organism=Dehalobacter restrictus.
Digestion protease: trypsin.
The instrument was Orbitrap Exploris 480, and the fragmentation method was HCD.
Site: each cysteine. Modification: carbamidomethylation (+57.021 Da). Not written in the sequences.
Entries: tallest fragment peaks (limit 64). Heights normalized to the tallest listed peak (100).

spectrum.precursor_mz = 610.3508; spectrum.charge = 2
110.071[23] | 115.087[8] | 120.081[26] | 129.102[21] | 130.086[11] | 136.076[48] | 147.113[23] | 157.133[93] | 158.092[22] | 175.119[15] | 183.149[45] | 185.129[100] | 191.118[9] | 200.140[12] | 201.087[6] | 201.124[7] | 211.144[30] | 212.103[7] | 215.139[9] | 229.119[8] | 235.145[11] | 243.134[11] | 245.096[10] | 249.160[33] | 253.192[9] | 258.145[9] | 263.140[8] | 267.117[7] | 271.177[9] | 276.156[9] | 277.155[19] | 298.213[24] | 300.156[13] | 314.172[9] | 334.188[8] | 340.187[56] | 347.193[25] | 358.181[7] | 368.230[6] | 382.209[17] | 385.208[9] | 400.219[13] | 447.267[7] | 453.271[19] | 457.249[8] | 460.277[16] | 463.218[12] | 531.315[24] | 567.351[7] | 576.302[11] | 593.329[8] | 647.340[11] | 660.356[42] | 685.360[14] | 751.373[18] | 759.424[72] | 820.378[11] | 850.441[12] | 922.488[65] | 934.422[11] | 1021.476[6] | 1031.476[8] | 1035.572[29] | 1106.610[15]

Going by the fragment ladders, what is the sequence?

The neutral mass of the precursor (m/z 610.3508, 2+) is 1218.687 Da.

y ladder, read from the C-terminal end, beginning with water plus a proton (19.018):
y1 147.113: +128.095 = K
y2 276.156: +129.043 = E
y3 347.193: +71.037 = A
y4 460.277: +113.084 = L/I
y5 531.315: +71.038 = A
y6 660.356: +129.041 = E
y7 759.424: +99.068 = V
y8 922.488: +163.064 = Y
y9 1035.572: +113.084 = L/I
y10 1106.610: +71.038 = A
Remainder from the last y ion to MH+: 113.08 = L/I

b ladder (N-terminus first), start = proton (1.007):
b2 185.129: +184.122 = a gap that fits A + L/I (order open)
b3 298.213: +113.084 = L/I

LALYVEALAEK matches; calculated mass 1218.686 Da. Note that the steps do not separate L from I.

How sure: 0.99
Peak identities: 129.10 -> y1-H2O, 130.09 -> y1-NH3, 136.08 -> Imm-Y, 147.11 -> y1, 157.13 -> a2, 185.13 -> b2, 201.09 -> int(EA), 201.12 -> int(VE-CO), 229.12 -> int(VE), 235.15 -> int(YV-CO), 249.16 -> int(LY-CO), 258.15 -> y2-H2O, 263.14 -> int(YV), 276.16 -> y2, 277.16 -> int(LY), 298.21 -> b3, 300.16 -> int(VEA), 314.17 -> int(EAL), 347.19 -> y3, 385.21 -> int(EALA), 460.28 -> y4, 463.22 -> int(YVEA), 531.32 -> y5, 660.36 -> y6, 759.42 -> y7, 922.49 -> y8, 1035.57 -> y9, 1106.61 -> y10